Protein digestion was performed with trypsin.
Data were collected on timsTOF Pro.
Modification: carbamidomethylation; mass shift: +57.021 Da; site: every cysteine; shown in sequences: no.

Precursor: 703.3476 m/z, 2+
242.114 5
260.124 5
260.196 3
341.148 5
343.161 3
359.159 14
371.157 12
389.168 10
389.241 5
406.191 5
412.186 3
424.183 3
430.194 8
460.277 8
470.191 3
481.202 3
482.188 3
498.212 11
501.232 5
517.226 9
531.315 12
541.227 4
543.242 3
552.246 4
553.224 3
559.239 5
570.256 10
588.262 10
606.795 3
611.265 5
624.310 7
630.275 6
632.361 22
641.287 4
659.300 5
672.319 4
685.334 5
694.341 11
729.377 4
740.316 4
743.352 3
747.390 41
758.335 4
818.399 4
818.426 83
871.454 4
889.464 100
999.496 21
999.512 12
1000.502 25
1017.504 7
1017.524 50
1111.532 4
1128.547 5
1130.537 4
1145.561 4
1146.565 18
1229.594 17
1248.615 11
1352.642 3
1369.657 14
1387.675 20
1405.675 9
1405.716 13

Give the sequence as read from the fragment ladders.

Since the precursor at m/z 703.3476 has charge 2+, its neutral mass is 1404.681 Da.

The y series is read from the C-terminus and starts from water plus a proton (19.018):
y2 260.196: +241.178 = maybe K + L/I; order not shown
y3 389.241: +129.045 = E
y4 460.277: +71.036 = A
y5 531.315: +71.038 = A
y6 632.361: +101.046 = T
y7 747.390: +115.029 = D
y8 818.426: +71.036 = A
y9 889.464: +71.038 = A
y10 1017.524: +128.060 = Q
y11 1146.565: +129.041 = E
Last y ion to MH+: 259.12 = maybe K + M; order not shown

Take a proton (1.007) as the start and read the b series from the N-terminus:
b ion 260.124: +259.117 = maybe C(+57.02) + V, or K + M, or M + Q; order not shown
b ion 389.168: +129.044 = E
b ion 517.226: +128.058 = Q
b ion 588.262: +71.036 = A
b ion 659.300: +71.038 = A

Sequence with mass gaps: (259.117 Da)EQAADTAAE(241.178 Da).

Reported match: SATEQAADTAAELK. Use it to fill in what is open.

259.117 Da is SAT, whose residues add up to 259.117.
241.178 Da is LK, whose residues add up to 241.179.
Whole peptide: calculated 1404.673 Da, measured 1404.681.

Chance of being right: 0.99
Labelled peaks: 889.464 [y9]; 818.426 [y8]; 1017.524 [y10]; 747.390 [y7]; 1000.502 [y10-NH3]; 632.361 [y6]; 1146.565 [y11]; 1229.594 [y12-H2O]; 359.159 [internal TEQ]; 999.512 [y10-H2O]; 371.157 [b4-H2O]; 531.315 [y5]; 694.341 [prec-H2O^2]; 570.256 [b6-H2O]; 389.168 [b4]; 588.262 [b6]; 1405.675 [prec]; 517.226 [b5]; 460.277 [y4]; 430.194 [internal ATEQ]; 624.310 [y12^2]; 1128.547 [y11-H2O]; 389.241 [y3]; 242.114 [b3-H2O]; 659.300 [b7]; 260.124 [b3]; 341.148 [internal TEQ-H2O]; 641.287 [b7-H2O]; 729.377 [y7-H2O]; 871.454 [y9-H2O]; 260.196 [y2]